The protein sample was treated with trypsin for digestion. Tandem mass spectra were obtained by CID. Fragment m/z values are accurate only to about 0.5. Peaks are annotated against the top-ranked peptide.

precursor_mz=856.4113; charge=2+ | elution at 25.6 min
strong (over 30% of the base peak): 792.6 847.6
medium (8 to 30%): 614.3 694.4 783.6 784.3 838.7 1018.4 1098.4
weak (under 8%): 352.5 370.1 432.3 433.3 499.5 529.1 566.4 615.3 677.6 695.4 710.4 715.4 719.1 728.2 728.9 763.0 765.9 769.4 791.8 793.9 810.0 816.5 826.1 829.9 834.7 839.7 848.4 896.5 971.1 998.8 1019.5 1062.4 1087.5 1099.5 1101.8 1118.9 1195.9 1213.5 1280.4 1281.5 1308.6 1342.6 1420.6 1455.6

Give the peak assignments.
432.3,y3
694.4,y5
896.5,y7
1098.4,y9
1213.5,y10
1455.6,y12
728.2,y12^2
792.6,y13^2
614.3,b5
816.5,b7
1018.4,b9
1280.4,b11
783.6,b13^2 or y13-18^2
847.6,parent-18^2
433.3,y3 13C
615.3,b5 13C
695.4,y5 13C
1019.5,b9 13C
1099.5,y9 13C
1281.5,b11 13C

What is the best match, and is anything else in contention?
KQIEDTTSDFDREK
How sure: near certain

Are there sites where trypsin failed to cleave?
After K1 and R12; 2 in total.

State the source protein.
Chaperonin GroEL (groEL, A0A1M5YVS5, Butyrivibrio fibrisolvens), residues 349 to 362.

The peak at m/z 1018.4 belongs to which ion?
m/z 1018.4 is due to b9, that is, the first 9 residues (KQIEDTTSD), charge 1+.

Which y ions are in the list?
y3, y5, y7, y9, y10, y12 and y13.